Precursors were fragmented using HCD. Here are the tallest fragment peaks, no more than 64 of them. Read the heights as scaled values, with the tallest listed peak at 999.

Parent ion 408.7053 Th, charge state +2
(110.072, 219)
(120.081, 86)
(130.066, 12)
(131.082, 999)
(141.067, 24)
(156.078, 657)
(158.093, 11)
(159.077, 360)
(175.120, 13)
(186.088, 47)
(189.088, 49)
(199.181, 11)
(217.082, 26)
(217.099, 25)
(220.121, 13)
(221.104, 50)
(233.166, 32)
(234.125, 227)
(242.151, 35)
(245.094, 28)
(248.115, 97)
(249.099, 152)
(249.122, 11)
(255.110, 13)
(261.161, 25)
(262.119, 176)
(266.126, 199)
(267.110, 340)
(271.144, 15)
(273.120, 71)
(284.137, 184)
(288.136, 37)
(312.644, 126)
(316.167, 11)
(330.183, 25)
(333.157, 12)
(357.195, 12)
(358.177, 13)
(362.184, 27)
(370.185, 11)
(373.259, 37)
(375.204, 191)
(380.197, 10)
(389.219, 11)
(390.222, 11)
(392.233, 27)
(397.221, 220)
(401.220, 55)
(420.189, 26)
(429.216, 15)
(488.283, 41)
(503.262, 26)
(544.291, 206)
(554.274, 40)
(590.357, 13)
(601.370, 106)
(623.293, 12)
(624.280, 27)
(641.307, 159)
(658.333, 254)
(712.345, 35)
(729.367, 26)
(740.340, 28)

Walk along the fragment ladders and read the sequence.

The precursor at m/z 408.7053, charge 2+, has a neutral mass of 815.396 Da.

We read the y series from the C-terminus, starting from water plus a proton (19.018):
y1 156.078: +137.060 = H
y2 284.137: +128.059 = Q
y3 397.221: +113.084 = L/I
y4 544.291: +147.070 = F
y5 658.333: +114.042 = N
y6 729.367: +71.034 = A
From the final y ion to the whole peptide (MH+): 87.04 = S

Starting from a proton (1.007), the b series reads from the N-terminus:
b2 159.077: +158.070 = possibly A + S, or G + T (order not shown)
b3 273.120: +114.043 = N
b4 420.189: +147.069 = F
What is left from the last b ion to MH+ less water: 378.20 = residues left unassigned

So the match is SANFLQH, and its mass works out to 815.393 Da. The steps do not tell L from I, so the letters chosen there are not shown by the ladders.

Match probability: 0.99
Annotation:
ion	m/z
a2	131.082
y1	156.078
b2	159.077
y2-NH3	267.110
y5	658.333
int NF-CO	234.125
y3	397.221
immonium H	110.072
y4	544.291
y2-H2O	266.126
int NFL	375.204
y2	284.137
int NF	262.119
y5-NH3	641.307
immonium F	120.081
b3	273.120
int AN	186.088
y6-NH3	712.345
int LQ	242.151
int FL-CO	233.166
b4	420.189
int NFLQ	503.262
y6	729.367
int FL	261.161
b2-H2O	141.067
b3-H2O	255.110
int ANF	333.157
int AN-CO	158.093
int FLQ	389.219
y3-NH3	380.197